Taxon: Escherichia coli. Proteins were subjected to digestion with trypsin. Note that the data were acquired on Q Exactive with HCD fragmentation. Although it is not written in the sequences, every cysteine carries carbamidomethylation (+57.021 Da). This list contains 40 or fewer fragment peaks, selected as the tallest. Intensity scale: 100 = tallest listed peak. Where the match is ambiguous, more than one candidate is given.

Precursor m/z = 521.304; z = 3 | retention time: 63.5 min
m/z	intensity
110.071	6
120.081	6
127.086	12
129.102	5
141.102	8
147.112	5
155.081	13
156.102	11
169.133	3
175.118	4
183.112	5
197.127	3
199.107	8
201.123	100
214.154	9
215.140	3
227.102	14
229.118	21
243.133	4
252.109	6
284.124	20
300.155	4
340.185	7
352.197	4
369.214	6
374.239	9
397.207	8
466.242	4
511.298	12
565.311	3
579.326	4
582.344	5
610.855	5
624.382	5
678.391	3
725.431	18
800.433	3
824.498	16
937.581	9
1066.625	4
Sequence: DIIGPELVTLHNLK
Confidence: confident
Calculated monoisotopic mass: 1560.8875 Da
Source protein: Flavodoxin 2 (fldB, P0ABY6)
Position in protein: 23-36
Organism: Escherichia coli
Neutral mass: 1560.890 Da
Order taken from the database: D1-I2, N12-L13
Explained peaks:
110.071	6	Imm-H
120.081	6	n/a
127.086	12	GP-CO internal
129.102	5	y1-H2O
141.102	8	n/a
147.112	5	y1
155.081	13	GP internal
156.102	11	n/a
169.133	3	n/a
175.118	4	n/a
183.112	5	n/a
197.127	3	TL-H2O internal
199.107	8	PE-CO internal
201.123	100	a2
214.154	9	n/a
215.140	3	TL internal
227.102	14	PE internal
229.118	21	b2
243.133	4	EL internal
252.109	6	HN internal
284.124	20	GPE internal
300.155	4	n/a
340.185	7	PEL internal
352.197	4	TLH internal
369.214	6	n/a
374.239	9	y3
397.207	8	IGPE internal
466.242	4	TLHN internal
511.298	12	y4
565.311	3	n/a
579.326	4	n/a
582.344	5	y10²⁺
610.855	5	y11²⁺
624.382	5	y5
678.391	3	n/a
725.431	18	y6
800.433	3	n/a
824.498	16	y7
937.581	9	y8
1066.625	4	y9